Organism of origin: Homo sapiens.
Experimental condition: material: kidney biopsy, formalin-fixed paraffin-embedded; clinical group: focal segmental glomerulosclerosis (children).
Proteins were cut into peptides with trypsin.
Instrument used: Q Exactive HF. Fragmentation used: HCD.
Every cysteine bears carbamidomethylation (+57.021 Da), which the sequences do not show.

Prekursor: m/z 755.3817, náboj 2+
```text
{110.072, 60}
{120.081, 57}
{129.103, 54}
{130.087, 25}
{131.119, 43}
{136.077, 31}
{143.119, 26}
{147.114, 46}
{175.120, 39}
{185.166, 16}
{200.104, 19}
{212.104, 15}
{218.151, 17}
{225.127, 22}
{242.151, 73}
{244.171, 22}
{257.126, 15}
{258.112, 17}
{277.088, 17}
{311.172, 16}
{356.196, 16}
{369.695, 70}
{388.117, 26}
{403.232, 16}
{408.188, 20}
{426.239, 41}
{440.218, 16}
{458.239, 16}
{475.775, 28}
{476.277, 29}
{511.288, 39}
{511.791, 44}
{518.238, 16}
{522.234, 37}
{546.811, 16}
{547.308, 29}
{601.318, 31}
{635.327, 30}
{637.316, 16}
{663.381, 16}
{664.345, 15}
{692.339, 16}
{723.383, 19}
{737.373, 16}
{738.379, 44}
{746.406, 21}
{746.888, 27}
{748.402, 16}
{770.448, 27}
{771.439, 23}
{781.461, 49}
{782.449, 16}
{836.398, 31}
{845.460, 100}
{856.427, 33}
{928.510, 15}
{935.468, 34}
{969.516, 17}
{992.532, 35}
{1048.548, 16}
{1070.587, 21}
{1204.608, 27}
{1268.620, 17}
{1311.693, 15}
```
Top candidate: IQEM[+15.9949]FPLLNM[+15.9949]NK
Reliability: confident, 99%
Close rivals: none
Modifications: oxidation on M4 and oxidation on M10
Precursor error: +8.0 ppm
Share of listed intensity explained: 36%
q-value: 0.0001
Source protein: Dimethylglycine dehydrogenase, mitochondrial (DMGDH, Q9UI17)
Location: 169-180
Measured neutral mass: 1508.749 Da
Order not fixed by the main ion series: I1-Q2, E3-M4, M10-N11
Interpreted peaks:
ion	m/z
y1 +K	147.114
y3 +M[+15.9949]N	408.188
y4 +N	522.234
y5 +L	635.327
y6 +L	748.402
y7 +P	845.460
y8 +F	992.532
y10 +EM[+15.9949]	1268.620
b2 +IQ	242.151
b4 +EM[+15.9949]	518.238
y1-H2O	129.103
y1-NH3	130.087
y4-CH4SO	458.239
y7-CH4SO	781.461
y10-CH4SO	1204.608
b2-NH3	225.127
precursor-CH4SO 2+	723.383
immonium F	120.081